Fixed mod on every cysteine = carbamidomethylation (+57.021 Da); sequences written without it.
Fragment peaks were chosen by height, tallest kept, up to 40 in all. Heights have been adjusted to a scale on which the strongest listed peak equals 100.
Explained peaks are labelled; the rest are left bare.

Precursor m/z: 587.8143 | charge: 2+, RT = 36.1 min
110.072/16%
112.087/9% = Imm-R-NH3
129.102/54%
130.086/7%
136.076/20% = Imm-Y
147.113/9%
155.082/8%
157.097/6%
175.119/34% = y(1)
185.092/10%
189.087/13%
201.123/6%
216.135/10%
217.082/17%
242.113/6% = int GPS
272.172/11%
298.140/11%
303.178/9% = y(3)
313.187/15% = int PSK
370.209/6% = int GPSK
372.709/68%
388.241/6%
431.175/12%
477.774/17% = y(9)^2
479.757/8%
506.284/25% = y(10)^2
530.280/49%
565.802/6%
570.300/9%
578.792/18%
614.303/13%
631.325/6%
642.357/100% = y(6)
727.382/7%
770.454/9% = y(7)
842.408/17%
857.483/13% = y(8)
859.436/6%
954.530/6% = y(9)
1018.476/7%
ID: YGPSKPLQ[Deamidated]GAR, probability 0.95
Modified residues: deamidation on Q8
Monoisotopic mass: 1173.6142 Da
Precursor error: -0.1 ppm
Cleavages seen: 7 of 10
From protein: Adenosylhomocysteinase (DPMN_193102, A0A9D3Y3L3)
Order not shown by the fragments: P6-Q8, G9-A10

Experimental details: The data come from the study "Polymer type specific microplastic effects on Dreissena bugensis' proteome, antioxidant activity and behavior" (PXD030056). The sample comes from Dreissena rostriformis bugensis. Quagga mussels (Dreissena bugensis) were exposed for nine days to microplastic particles of polyamide, polyethylene terephthalate, polystyrene or polylactic acid, or to ground mussel shell as a natural particle control. Behaviour, antioxidant enzyme activity and the digestive gland proteome were compared between exposure groups. Conditions of this sample: material: digestive gland. The peptides come from proteins digested with trypsin. Spectrometer: Q Exactive HF-X.